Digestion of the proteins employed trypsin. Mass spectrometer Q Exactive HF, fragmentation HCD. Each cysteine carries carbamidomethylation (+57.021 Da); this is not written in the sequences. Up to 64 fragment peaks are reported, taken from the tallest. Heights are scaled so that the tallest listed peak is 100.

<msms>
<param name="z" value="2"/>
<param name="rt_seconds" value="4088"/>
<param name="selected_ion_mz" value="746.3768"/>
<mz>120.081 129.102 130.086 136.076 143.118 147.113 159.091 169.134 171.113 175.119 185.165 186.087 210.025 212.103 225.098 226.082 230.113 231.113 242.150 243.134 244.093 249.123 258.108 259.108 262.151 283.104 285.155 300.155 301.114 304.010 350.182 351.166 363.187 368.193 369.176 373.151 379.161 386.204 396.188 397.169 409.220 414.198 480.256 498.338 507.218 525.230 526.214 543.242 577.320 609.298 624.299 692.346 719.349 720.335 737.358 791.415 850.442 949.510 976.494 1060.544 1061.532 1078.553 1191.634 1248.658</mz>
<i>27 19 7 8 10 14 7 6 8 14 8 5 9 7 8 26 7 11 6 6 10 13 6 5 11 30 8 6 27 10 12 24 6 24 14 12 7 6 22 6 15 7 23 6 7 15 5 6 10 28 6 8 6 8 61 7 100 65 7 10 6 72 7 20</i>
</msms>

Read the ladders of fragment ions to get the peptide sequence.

Precursor m/z 746.3768 at 2+ works out to 1490.739 Da neutral mass.

For the y series, read from the C-terminus and start from water plus a proton (19.018):
y1 175.119: +156.101 = R
y2 262.151: +87.032 = S
y3 409.220: +147.069 = F
y4 480.256: +71.036 = A
y5 609.298: +129.042 = E
y6 737.358: +128.060 = Q
y7 850.442: +113.084 = L/I
y8 949.510: +99.068 = V
y9 1078.553: +129.043 = E
y10 1191.634: +113.081 = L/I
y11 1248.658: +57.024 = G
Last y -> MH+ (whole peptide): 243.09 = a gap that may be D + Q, or E + N, or G + W (this step gives no order)

b series, read from the N-terminus, starting from a proton (1.007):
b2 244.093: +243.086 = a gap that may be D + Q, or E + N, or G + W (this step gives no order)
b3 301.114: +57.021 = G
b4 414.198: +113.084 = L/I
b5 543.242: +129.044 = E

The steps fix (243.086 Da)GLEVLQEAFSR, where a mass stands for residues that they leave open. Leu and Ile weigh the same, so both are written L.

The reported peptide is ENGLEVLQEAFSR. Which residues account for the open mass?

243.086 = EN (calculated 243.086)
The peptide's calculated mass is 1490.737 Da.

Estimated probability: 99%
Peaks accounted for:
120.081,immonium F
143.118,int. GL-CO
171.113,int. GL
175.119,y1
226.082,b2-H2O
230.113,int. QE-CO
242.150,int. LQ
243.134,int. LE
244.093,b2
258.108,int. QE
262.151,y2
283.104,b3-H2O
285.155,int. NGL
300.155,int. GLE
301.114,b3
386.204,a4
396.188,b4-H2O
397.169,b4-NH3
409.220,y3
414.198,b4
480.256,y4
525.230,b5-H2O
526.214,b5-NH3
543.242,b5
609.298,y5
624.299,b6-H2O
719.349,y6-H2O
720.335,y6-NH3
737.358,y6
850.442,y7
949.510,y8
1060.544,y9-H2O
1061.532,y9-NH3
1078.553,y9
1191.634,y10
1248.658,y11